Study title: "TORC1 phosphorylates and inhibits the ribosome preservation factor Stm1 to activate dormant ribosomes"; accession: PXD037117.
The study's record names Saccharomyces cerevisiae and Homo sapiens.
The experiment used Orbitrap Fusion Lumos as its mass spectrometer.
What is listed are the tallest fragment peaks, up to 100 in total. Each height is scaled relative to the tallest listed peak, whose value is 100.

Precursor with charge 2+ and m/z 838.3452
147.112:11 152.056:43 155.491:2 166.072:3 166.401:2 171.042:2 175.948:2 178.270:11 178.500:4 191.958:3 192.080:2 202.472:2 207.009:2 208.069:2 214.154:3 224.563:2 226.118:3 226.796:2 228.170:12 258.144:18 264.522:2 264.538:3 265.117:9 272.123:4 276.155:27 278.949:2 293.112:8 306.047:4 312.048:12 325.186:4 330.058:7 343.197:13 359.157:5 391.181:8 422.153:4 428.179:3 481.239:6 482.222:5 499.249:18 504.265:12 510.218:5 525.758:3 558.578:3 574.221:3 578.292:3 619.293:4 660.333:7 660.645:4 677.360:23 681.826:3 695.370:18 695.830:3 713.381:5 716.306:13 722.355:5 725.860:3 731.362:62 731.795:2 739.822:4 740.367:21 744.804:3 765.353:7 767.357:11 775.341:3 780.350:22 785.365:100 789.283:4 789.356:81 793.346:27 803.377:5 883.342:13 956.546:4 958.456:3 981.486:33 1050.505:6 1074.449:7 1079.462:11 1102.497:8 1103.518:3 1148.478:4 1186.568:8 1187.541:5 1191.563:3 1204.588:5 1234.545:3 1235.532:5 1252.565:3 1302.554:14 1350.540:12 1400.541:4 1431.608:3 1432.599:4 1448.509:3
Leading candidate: VKDSS[Phospho]PVPS[Phospho]DLDEK (favoured) / VKDS[Phospho]SPVPS[Phospho]DLDEK (outside chance)
Ions assigned under the best match: 147.112: y1 | 228.170: b2 | 258.144: y2-H2O | 276.155: y2 | 325.186: b3-H2O | 343.197: b3 | 391.181: y3 | 499.249: b5-H3PO4 | 504.265: y4 | 619.293: y5 | 695.370: b7-H3PO4 | 716.306: b13-H3PO4^2+ | 739.822: y13-H3PO4^2+ | 765.353: a7 | 775.341: b7-H2O | 785.365: y7-H3PO4 | 789.356: parent-H3PO4^2+ | 793.346: b7 | 883.342: y7 | 981.486: y9-H3PO4 | 1074.449: b10-H3PO4 | 1079.462: y9 | 1148.478: y10-H3PO4 | 1187.541: b11-H3PO4 | 1302.554: b12-H3PO4 | 1350.540: y12-H3PO4 | 1400.541: b12 | 1431.608: b13-H3PO4 | 1432.599: b13-H3PO4 iso1 | 1448.509: y12